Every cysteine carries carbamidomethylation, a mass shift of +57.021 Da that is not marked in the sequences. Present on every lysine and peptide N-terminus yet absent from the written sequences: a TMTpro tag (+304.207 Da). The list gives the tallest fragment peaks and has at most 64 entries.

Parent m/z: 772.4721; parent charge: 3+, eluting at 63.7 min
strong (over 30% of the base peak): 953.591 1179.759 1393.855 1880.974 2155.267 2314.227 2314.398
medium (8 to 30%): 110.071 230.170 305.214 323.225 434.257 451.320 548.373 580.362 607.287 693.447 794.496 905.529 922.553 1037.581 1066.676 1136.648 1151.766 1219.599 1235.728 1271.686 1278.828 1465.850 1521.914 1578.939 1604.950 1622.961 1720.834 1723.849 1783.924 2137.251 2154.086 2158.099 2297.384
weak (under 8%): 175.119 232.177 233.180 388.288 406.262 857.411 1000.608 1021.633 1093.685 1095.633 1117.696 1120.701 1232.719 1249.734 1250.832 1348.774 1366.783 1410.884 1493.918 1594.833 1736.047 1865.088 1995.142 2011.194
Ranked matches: {"TKDLLVDQTIEK": "leaning, 70%", "TKDLIVDQTIEK": "doubtful, 25%"}
Annotated peaks, taking the likeliest candidate:
- y1, 451.320
- y2, 580.362
- y3, 693.447
- y4, 794.496
- y5, 922.553
- y6, 1037.581
- y7, 1136.648
- y8, 1249.734
- b1, 406.262
- b3, 953.591
- b4, 1066.676
- b5, 1179.759
- b6, 1278.828
- b7, 1393.855
- b8, 1521.914
- b9, 1622.961
- b10, 1736.047
- b11, 1865.088
- y5-NH3, 905.529
- b9-H2O, 1604.950
- a5, 1151.766
- a6, 1250.832
- a8, 1493.918
- cleaved tag, 305.214

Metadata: Sample origin: Rattus norvegicus. Sample conditions: material: hippocampus; time: aged (70 weeks old at start); tmt mix: ethanol gavage and water gavage rats; fraction: 17. Protein digestion was performed with trypsin. Source instrument: Q Exactive HF.